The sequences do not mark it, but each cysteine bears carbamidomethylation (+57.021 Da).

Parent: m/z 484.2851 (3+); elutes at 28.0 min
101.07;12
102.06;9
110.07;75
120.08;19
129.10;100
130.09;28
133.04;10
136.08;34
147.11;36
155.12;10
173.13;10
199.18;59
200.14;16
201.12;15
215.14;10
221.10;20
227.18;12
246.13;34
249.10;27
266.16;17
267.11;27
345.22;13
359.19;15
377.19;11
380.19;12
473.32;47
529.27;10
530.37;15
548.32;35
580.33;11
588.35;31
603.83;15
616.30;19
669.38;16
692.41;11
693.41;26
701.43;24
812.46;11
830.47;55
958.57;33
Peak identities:
102.06	immonium E
110.07	immonium H
129.10	y(1)-H2O
130.09	y(1)-NH3
147.11	y(1)
199.18	a(2)
200.14	y(3)-NH3++
227.18	b(2)
249.10	internal-EH-H2O
266.16	internal-HK
267.11	internal-EH
380.19	internal-LEH
473.32	y(4)
548.32	y(9)++
588.35	y(5)
603.83	y(10)-H2O++
669.38	y(11)++
701.43	y(6)
812.46	y(7)-H2O
830.47	y(7)
958.57	y(8)
Proposed sequence: LLEHKEIDGRLK [0.99]
Modified residues: none | Molecular formula: C64H111N19O19 | Calculated monoisotopic mass: 1449.8304 Da | Precursor mass error: +2.1 ppm | Intensity explained: 69% | Backbone bonds with an ion: 9 of 11 | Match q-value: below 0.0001 | From protein: 26S proteasome regulatory subunit 10B (Psmc6, P62334) | Residues: 16-27 | Species: Mus musculus | Stretches of unproven order: G9-L11

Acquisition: The material is from Mus musculus. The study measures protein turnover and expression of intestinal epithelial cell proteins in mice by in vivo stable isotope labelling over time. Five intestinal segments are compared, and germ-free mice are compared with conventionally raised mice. Sample details: fraction: SAX fraction pH 11. The peptides come from proteins digested with trypsin. The fragments were produced by HCD.